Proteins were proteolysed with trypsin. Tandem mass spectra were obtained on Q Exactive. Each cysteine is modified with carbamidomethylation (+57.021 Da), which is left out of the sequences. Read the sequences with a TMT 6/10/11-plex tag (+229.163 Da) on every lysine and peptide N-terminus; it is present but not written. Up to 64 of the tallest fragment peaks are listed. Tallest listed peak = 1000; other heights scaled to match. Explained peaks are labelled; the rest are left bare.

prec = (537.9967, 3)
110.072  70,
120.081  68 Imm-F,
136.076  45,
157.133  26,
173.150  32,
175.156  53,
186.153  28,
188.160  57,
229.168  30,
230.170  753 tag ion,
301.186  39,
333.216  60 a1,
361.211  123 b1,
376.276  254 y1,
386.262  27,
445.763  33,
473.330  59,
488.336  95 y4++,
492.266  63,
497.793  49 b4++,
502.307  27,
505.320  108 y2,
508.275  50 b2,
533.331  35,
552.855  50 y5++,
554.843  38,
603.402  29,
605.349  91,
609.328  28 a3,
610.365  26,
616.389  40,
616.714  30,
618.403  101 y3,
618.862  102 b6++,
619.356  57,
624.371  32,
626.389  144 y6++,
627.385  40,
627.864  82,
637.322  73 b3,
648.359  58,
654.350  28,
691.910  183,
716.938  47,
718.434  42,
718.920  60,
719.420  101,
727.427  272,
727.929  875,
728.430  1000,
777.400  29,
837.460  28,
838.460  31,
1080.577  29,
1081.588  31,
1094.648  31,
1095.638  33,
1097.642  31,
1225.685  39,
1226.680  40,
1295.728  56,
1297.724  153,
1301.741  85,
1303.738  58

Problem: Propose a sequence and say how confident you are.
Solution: MFEKLEK
Assignment confidence: confident, 99%

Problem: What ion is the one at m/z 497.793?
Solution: At m/z 497.793: b4++, corresponding to the first 4 residues (MFEK), charge 2+.